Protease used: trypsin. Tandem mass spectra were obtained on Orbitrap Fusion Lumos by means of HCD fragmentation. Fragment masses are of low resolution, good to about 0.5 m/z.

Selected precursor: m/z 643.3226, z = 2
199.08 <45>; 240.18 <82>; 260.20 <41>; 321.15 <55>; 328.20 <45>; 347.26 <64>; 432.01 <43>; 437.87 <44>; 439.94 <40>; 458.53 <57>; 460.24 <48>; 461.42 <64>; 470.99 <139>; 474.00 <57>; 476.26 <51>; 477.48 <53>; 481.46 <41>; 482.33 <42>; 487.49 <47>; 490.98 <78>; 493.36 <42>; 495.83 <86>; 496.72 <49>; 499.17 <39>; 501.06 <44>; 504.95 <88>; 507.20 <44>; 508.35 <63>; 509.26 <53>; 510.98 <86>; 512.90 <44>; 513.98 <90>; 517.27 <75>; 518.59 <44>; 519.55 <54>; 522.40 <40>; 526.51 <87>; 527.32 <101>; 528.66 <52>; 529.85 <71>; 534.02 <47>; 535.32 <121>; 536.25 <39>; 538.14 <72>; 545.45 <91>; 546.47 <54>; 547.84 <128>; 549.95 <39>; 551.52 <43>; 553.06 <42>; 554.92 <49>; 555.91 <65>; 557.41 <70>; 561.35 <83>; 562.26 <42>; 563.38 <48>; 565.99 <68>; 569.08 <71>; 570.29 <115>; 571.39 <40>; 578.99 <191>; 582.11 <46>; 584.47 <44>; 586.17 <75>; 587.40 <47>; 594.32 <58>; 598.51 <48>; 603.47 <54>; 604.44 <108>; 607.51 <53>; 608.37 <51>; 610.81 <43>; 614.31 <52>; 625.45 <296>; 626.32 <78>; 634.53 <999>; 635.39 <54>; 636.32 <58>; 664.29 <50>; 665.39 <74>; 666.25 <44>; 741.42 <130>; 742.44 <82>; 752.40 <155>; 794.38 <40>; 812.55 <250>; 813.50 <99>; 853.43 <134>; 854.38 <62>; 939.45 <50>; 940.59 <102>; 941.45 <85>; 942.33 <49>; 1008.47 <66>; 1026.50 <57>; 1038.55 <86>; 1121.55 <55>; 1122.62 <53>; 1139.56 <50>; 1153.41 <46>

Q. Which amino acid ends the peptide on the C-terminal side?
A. Residue: lysine (K).

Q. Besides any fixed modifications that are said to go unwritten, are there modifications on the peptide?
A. No reportable modification.

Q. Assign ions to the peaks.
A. 260.20 (y2+ +LK) | 347.26 (y3+ +S) | 604.44 (y5+ +QE) | 741.42 (y6+ +H) | 812.55 (y7+ +A) | 940.59 (y8+ +K) | 470.99 (y8++) | 535.32 (y9++ +E) | 578.99 (y10++ +S) | 545.45 (b5+) | 939.45 (b8+ +HQE) | 1026.50 (b9+ +S) | 513.98 (b9++) | 1139.56 (b10+ +L) | 526.51 (y9-H2O++) | 199.08 (b2-H2O+) | 328.20 (b3-H2O+) | 527.32 (b5-H2O+) | 665.39 (b6-NH3+) | 1008.47 (b9-H2O+) | 1121.55 (b10-H2O+) | 634.53 (precursor-H2O++) | 813.50 (y7+ iso1)

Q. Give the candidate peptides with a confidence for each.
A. {"ESEKAHQESLK": "99%"}

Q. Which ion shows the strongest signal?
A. m/z 634.53 is labelled precursor-H2O++, which refers to the whole peptide after loss of water.

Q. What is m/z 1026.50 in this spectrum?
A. The annotation at m/z 1026.50 is b9+, which stands for the first 9 residues (ESEKAHQES), charge 1+.

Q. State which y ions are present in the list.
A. y2, y3, y5, y6, y7, y8, y9 and y10.